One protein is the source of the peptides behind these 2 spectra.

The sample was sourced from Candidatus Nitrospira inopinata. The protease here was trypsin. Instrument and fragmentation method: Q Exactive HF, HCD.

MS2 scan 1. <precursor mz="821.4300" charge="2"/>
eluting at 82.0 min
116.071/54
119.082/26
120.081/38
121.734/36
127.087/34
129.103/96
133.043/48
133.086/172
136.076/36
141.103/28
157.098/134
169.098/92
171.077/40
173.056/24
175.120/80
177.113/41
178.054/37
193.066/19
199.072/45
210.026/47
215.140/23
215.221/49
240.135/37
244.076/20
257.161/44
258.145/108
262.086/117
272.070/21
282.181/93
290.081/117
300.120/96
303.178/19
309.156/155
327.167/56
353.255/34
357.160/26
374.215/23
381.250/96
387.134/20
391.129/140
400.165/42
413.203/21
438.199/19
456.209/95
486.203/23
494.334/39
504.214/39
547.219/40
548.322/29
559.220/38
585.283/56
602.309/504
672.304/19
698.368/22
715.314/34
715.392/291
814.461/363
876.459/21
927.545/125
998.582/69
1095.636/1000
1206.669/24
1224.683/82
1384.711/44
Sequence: [Carbamyl]-LTC[Carbamidomethyl]EPAIVLPMAQR
Est. probability: 90%
Other possibilities: none close
Assigned peaks:
116.071/54 n/a
119.082/26 n/a
120.081/38 n/a
121.734/36 n/a
127.087/34 n/a
129.103/96 a1
133.043/48 C(cam) immonium
133.086/172 n/a
136.076/36 n/a
141.103/28 int. PA-28
157.098/134 b1
169.098/92 int. PA
171.077/40 n/a
173.056/24 n/a
175.120/80 y1
177.113/41 n/a
178.054/37 n/a
193.066/19 n/a
199.072/45 n/a
210.026/47 n/a
215.140/23 n/a
215.221/49 n/a
240.135/37 b2-18
244.076/20 int. TC[Carbamidomethyl]-18
257.161/44 n/a
258.145/108 b2
262.086/117 int. TC[Carbamidomethyl]
272.070/21 int. C[Carbamidomethyl]E-18
282.181/93 int. PAI
290.081/117 int. C[Carbamidomethyl]E
300.120/96 n/a
303.178/19 y2
309.156/155 n/a
327.167/56 n/a
353.255/34 n/a
357.160/26 n/a
374.215/23 y3
381.250/96 int. PAIV
387.134/20 int. C[Carbamidomethyl]EP
391.129/140 int. TC[Carbamidomethyl]E
400.165/42 b3-18
413.203/21 n/a
438.199/19 n/a
456.209/95 n/a
486.203/23 n/a
494.334/39 int. PAIVL
504.214/39 n/a
547.219/40 b4
548.322/29 y10^2
559.220/38 n/a
585.283/56 y5-17
602.309/504 y5
672.304/19 n/a
698.368/22 y6-17
715.314/34 b6
715.392/291 y6
814.461/363 y7
876.459/21 n/a
927.545/125 y8
998.582/69 y9
1095.636/1000 y10
1206.669/24 y11-18
1224.683/82 y11
1384.711/44 y12

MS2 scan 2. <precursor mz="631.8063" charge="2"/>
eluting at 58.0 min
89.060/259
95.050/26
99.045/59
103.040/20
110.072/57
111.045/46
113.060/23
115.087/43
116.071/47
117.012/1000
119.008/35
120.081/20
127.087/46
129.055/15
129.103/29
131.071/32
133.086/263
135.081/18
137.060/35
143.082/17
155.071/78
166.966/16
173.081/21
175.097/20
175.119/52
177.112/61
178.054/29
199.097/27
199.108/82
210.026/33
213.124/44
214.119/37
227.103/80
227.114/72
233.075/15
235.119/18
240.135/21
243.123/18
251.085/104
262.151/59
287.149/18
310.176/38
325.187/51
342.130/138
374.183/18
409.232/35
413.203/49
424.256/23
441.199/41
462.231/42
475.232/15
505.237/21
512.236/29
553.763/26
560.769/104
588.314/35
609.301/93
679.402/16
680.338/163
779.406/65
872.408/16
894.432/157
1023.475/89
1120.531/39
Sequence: [Carbamyl]-VPEDVAFAESR
Est. probability: 90%
Other possibilities: none close
Assigned peaks:
89.060/259 n/a
95.050/26 n/a
99.045/59 n/a
103.040/20 n/a
110.072/57 n/a
111.045/46 n/a
113.060/23 n/a
115.087/43 a1
116.071/47 n/a
117.012/1000 n/a
119.008/35 n/a
120.081/20 F immonium
127.087/46 n/a
129.055/15 n/a
129.103/29 n/a
131.071/32 n/a
133.086/263 n/a
135.081/18 n/a
137.060/35 n/a
143.082/17 b1
155.071/78 n/a
166.966/16 n/a
173.081/21 n/a
175.097/20 n/a
175.119/52 y1
177.112/61 n/a
178.054/29 n/a
199.097/27 n/a
199.108/82 n/a
210.026/33 n/a
213.124/44 n/a
214.119/37 n/a
227.103/80 n/a
227.114/72 n/a
233.075/15 n/a
235.119/18 n/a
240.135/21 b2
243.123/18 n/a
251.085/104 n/a
262.151/59 y2
287.149/18 n/a
310.176/38 n/a
325.187/51 n/a
342.130/138 int. PED
374.183/18 n/a
409.232/35 n/a
413.203/49 n/a
424.256/23 n/a
441.199/41 int. PEDV
462.231/42 y4
475.232/15 n/a
505.237/21 n/a
512.236/29 int. PEDVA
553.763/26 n/a
560.769/104 y10^2
588.314/35 n/a
609.301/93 y5
679.402/16 n/a
680.338/163 y6
779.406/65 y7
872.408/16 n/a
894.432/157 y8
1023.475/89 y9
1120.531/39 y10

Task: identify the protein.
Urease subunit alpha (ureC, A0A0S4KV95).

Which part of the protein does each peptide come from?
VPEDVAFAESR (329-339), LTCEPAIVLPMAQR (557-570).

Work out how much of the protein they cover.
Of 574 residues, they cover 25 (4%).